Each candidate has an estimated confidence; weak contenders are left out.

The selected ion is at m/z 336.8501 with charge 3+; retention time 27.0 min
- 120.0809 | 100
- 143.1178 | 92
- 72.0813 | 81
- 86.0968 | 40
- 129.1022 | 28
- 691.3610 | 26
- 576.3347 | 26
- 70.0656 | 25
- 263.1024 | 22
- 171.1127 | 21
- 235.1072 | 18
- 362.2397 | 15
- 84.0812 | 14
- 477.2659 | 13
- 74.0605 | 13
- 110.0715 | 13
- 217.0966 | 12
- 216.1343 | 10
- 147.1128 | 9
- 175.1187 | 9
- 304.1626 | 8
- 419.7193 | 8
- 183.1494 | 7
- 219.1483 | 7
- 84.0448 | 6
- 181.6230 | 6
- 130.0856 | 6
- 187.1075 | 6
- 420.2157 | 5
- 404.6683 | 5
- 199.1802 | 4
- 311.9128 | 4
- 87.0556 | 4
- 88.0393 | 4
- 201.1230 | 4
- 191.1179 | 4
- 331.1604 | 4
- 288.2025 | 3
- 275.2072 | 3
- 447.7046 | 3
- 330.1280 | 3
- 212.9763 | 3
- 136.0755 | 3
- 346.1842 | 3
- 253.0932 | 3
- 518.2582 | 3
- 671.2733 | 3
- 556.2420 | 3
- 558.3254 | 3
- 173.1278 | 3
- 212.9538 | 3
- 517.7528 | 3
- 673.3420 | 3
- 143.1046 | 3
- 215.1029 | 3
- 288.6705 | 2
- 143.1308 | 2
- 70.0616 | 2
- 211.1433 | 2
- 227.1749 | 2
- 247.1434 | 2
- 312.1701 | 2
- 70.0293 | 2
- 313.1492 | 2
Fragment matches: 147.1128 [y1] | 74.0605 [y1^2+] | 275.2072 [y2] | 362.2397 [y3] | 181.6230 [y3^2+] | 477.2659 [y4] | 576.3347 [y5] | 288.6705 [y5^2+] | 691.3610 [y6] | 346.1842 [y6^2+] | 419.7193 [y7^2+] | 171.1127 [b2] | 129.1022 [y1-H2O] | 130.0856 [y1-NH3] | 558.3254 [y5-H2O] | 143.1178 [a2] | 187.1075 [int(DV-CO)] | 215.1029 [int(DV)] | 216.1343 [int(SK)] | 219.1483 [int(VF-CO)] | 235.1072 [int(FD-CO)] | 247.1434 [int(VF)] | 263.1024 [int(FD)] | 313.1492 [int(DSK-H2O)] | 330.1280 [int(DVD)] | 331.1604 [int(DSK)] | 72.0813 [immonium V] | 84.0812 [immonium K-NH3] | 88.0393 [immonium D] | 120.0809 [immonium F]
Candidate peptides: {"AVFDVDSKK": "99%"}
Mods: none | Intensity explained: 73% | Cleavages seen: 7 of 8 | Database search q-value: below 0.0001 | Protein: Succinyl-CoA:3-ketoacid-coenzyme A transferase (OXCT1, A0A3Q1LIX4) | Location: 474-482 | Species: Bos taurus | Precursor neutral mass: 1007.528 Da | Order taken from the database: A1-V2

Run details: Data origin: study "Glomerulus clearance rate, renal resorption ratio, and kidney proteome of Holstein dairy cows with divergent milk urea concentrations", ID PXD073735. Species of origin: Bos taurus. Conditions of this sample: strain: German Holstein; material: kidney cortex and medulla; medium: total mixed ration, 15% crude protein. For digestion, trypsin was used. The peptides were measured on Q Exactive HF.